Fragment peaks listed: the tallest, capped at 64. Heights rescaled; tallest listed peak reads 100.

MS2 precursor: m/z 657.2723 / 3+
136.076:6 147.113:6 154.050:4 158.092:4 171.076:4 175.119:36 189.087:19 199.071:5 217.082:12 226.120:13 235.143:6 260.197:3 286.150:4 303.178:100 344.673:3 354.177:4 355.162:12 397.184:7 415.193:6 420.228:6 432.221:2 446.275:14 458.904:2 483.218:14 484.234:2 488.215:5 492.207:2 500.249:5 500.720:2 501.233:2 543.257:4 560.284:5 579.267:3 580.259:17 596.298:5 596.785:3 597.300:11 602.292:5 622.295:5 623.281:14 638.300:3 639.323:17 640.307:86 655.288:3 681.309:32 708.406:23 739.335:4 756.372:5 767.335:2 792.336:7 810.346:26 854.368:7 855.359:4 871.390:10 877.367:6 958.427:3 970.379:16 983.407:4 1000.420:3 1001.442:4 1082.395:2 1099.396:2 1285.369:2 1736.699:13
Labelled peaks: 147.113 -> y1 | 189.087 -> a2 | 199.071 -> b2-H2O | 217.082 -> b2 | 260.197 -> y2 | 420.228 -> y3 | 488.215 -> b4 | 492.207 -> b8-NH3++ | 500.720 -> b8++ | 580.259 -> y4 | 681.309 -> y5 | 739.335 -> b6-NH3 | 792.336 -> y6-H2O | 810.346 -> y6 | 854.368 -> b7-NH3 | 871.390 -> b7 | 877.367 -> y13++ | 970.379 -> y7 | 983.407 -> b8-NH3 | 1082.395 -> y8-NH3 | 1736.699 -> y13-NH3
Top hit: SEDRPK[Carbamyl]DEC[Carbamidomethyl]ETC[Carbamidomethyl]C[Carbamidomethyl]IK (prob. 90%)
Formula: C75H124N24O32S3
Explained intensity: 31%
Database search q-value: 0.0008
Observed mass: 1968.795 Da

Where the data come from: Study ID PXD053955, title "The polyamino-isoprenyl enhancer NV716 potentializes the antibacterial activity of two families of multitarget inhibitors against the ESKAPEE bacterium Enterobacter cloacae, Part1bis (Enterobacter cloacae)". The sample is from Enterobacter cloacae. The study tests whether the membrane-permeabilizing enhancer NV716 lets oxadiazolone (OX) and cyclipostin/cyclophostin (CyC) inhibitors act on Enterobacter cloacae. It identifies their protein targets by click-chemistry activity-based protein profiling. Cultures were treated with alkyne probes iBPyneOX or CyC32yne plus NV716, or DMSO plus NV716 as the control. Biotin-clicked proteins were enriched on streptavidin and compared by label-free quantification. Proteolysis was carried out with trypsin. For these measurements the instrument was Q Exactive Plus. Fragment peaks have been charge-reduced to 1+ wherever their charge could be determined.